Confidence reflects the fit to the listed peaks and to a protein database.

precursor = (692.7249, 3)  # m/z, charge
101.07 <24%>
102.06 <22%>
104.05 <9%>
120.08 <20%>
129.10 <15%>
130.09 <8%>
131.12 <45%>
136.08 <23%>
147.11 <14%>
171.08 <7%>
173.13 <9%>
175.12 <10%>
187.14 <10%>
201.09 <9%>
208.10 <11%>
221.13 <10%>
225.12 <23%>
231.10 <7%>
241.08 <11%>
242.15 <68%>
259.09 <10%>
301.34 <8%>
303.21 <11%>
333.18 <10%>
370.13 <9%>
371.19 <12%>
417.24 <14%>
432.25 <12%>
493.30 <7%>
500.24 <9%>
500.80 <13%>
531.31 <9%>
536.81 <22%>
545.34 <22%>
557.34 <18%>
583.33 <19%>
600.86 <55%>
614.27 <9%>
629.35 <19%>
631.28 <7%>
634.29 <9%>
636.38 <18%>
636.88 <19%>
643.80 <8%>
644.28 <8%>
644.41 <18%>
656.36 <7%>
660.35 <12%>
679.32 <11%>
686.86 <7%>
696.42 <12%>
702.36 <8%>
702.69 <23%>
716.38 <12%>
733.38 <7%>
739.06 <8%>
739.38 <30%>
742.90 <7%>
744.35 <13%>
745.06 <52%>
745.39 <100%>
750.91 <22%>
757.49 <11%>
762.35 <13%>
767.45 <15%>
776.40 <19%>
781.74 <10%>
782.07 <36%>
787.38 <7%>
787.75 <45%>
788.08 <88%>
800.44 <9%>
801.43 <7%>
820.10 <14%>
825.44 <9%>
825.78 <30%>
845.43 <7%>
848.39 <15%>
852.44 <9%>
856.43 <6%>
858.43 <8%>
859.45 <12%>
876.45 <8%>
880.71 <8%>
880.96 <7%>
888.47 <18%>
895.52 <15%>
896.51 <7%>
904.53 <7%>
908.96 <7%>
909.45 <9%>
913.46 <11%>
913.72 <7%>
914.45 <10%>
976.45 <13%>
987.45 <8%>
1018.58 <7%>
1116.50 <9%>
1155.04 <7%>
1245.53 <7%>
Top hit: IRNAQLAQYNFILVVGEK, good
Modified residues: none
Formula: C95H154N26O26
Calculated monoisotopic mass: 2075.1528 Da
Precursor mass error: +0.1 ppm
Bonds covered: 12 of 17
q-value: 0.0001
Residues the ladder does not order: I1-Q5, G16-E17
Annotation:
- 101.07: Q immonium
- 102.06: E immonium
- 120.08: F immonium
- 129.10: y1-H2O
- 130.09: y1-NH3
- 136.08: Y immonium
- 147.11: y1
- 333.18: y3
- 432.25: y4
- 500.80: y9-H2O^2+
- 531.31: y5
- 583.33: b5
- 644.41: y6
- 660.35: b11^2+
- 696.42: b6
- 757.49: y7
- 767.45: b7
- 895.52: b8
- 904.53: y8
- 1018.58: y9

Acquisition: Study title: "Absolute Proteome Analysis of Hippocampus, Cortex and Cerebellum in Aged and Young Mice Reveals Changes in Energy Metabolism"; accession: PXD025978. The sample derives from Mus musculus. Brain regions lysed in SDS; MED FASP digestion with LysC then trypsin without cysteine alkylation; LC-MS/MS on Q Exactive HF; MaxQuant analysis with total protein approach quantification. Experimental condition: strain: C57BL/10J; extract: SDS lysate, MED FASP LysC and trypsin digest. Digestion was done with trypsin. Spectra were recorded on Q Exactive HF using HCD fragmentation.